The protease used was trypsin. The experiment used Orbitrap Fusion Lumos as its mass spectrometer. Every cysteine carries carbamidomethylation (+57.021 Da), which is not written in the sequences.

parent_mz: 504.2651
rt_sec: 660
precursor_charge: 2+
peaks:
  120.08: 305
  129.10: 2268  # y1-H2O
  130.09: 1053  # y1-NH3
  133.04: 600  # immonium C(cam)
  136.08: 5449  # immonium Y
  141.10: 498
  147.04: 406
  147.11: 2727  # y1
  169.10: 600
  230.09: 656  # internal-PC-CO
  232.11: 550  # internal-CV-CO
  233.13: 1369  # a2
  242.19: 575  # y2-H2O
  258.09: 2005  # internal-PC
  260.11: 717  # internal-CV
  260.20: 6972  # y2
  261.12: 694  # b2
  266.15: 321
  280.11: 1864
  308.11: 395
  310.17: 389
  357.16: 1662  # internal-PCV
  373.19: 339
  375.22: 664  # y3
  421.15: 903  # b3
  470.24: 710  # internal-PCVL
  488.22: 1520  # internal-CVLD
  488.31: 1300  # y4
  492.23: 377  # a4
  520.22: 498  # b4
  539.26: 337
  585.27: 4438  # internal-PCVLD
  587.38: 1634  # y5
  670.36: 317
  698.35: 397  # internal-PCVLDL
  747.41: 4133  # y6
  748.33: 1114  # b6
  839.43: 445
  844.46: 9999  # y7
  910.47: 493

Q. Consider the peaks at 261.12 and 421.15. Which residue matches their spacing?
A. Gap: 160.03 | Match: cysteine (C) with carbamidomethylation | Residue mass: 160.03

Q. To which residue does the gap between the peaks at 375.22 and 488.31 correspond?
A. Gap: 113.09 | Match: leucine or isoleucine (L/I) | Residue mass: 113.08

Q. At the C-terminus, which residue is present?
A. Lysine, i.e. K.

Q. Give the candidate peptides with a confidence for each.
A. YPCVLDLK
Match probability: 99%
Alternatives: none

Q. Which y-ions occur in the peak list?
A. y1, y2, y3, y4, y5, y6 and y7.

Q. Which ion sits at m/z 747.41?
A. The peak at m/z 747.41 is the ion y6, which here means the last 6 residues (CVLDLK), charge 1+.

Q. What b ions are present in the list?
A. b2, b3, b4 and b6.

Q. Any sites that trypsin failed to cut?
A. No missed cleavages.